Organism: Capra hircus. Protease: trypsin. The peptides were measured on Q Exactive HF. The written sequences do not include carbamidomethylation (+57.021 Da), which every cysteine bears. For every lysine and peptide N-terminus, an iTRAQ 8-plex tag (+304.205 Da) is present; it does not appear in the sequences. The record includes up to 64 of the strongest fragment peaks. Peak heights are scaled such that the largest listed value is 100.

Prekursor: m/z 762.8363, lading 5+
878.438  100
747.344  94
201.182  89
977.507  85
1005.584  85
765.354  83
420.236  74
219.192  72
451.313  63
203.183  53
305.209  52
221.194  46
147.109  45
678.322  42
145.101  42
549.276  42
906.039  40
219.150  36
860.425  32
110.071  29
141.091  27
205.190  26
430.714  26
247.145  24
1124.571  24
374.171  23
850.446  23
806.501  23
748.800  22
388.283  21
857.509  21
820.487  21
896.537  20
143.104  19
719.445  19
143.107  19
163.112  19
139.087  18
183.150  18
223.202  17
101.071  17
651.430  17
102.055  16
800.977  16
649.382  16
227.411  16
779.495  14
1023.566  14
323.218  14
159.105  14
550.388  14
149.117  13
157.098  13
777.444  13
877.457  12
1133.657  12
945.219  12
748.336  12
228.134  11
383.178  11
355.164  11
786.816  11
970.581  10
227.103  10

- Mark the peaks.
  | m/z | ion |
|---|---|
| 101.071 | Imm-Q |
| 102.055 | Imm-E |
| 219.150 | VF-28 internal |
| 227.103 | PE internal |
| 228.134 | VQ internal |
| 247.145 | VF internal |
| 305.209 | whole tag |
| 420.236 | b(1) |
| 451.313 | y(1) |
| 549.276 | b(2) |
| 550.388 | y(2) |
| 649.382 | TDK internal |
| 651.430 | y(3) |
| 678.322 | b(3) |
| 719.445 | y(7)^2 |
| 747.344 | b(4)-18 |
| 748.336 | b(4)-17 |
| 765.354 | b(4) |
| 779.495 | y(4) |
| 786.816 | y(12)^3 |
| 800.977 | y(8)^2 |
| 806.501 | KPIY internal |
| 820.487 | y(13)^3 |
| 850.446 | a(5) |
| 857.509 | y(9)^2 |
| 860.425 | b(5)-18 |
| 878.438 | b(5) |
| 906.039 | y(10)^2 |
| 945.219 | y(16)^3 |
| 977.507 | b(6) |
| 1005.584 | y(6) |
| 1124.571 | b(7) |

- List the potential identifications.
  N[Deamidated]EESLVFVQTDKPIYKPEQTVK
Match confidence: 0.99